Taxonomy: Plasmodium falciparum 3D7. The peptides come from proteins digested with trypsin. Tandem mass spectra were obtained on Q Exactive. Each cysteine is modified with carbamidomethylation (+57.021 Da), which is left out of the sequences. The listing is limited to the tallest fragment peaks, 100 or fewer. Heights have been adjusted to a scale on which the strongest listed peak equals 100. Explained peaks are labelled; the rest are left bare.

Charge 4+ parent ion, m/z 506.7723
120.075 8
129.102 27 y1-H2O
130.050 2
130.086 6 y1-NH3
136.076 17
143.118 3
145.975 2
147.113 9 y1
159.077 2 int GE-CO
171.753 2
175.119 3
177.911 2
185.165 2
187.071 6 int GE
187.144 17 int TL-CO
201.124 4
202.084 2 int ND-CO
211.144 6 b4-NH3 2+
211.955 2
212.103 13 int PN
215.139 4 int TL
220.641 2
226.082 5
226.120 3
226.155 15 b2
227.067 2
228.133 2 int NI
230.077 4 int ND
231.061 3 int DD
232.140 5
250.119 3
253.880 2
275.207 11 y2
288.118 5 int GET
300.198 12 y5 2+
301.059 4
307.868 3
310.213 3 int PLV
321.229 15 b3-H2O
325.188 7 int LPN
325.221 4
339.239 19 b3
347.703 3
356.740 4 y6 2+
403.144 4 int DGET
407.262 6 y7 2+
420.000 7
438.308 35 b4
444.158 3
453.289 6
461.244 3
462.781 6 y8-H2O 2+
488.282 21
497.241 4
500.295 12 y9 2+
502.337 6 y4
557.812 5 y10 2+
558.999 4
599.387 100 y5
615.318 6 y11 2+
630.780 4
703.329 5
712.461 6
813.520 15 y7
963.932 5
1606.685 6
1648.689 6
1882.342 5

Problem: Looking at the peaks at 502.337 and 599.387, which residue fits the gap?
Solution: The gap equals 97.050 and corresponds to proline (P), which has a residue mass of 97.053.

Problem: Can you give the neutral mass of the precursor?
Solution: Computed: 2023.060 Da. Method: (m/z − 1.00728) × 4.

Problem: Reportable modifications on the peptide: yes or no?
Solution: None to report.

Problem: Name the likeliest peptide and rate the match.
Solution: KPLVENNDDGETLPNIKK
Conf.: secure, 99%